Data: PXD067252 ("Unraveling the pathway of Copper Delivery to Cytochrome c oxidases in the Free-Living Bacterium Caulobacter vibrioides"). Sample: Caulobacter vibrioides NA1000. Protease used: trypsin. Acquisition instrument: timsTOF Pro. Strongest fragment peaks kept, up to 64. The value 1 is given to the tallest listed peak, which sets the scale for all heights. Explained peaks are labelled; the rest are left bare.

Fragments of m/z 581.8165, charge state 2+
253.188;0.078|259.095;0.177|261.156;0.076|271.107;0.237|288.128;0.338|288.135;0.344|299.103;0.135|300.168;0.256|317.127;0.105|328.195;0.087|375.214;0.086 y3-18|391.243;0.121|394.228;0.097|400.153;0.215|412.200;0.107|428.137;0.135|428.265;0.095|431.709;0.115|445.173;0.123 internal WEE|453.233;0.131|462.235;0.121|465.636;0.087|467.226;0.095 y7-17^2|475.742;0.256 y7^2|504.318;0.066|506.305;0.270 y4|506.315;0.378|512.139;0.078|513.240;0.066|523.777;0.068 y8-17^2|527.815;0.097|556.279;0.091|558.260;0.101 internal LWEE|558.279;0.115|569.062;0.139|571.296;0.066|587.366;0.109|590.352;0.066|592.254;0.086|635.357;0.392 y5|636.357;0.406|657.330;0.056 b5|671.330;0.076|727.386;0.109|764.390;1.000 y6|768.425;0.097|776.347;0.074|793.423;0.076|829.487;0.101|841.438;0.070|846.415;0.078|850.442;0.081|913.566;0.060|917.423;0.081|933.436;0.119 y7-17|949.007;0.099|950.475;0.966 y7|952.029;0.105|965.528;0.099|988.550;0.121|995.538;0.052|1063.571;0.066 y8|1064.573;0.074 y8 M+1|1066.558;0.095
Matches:
1. VLWEELFAR [0.99]
Molecular formula: C56H83N13O14
Calculated monoisotopic mass: 1161.6182 Da
Mass error: +0.2 ppm
Bonds covered: 5 of 8
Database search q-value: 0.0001
Residues the ladder does not order: L6-R9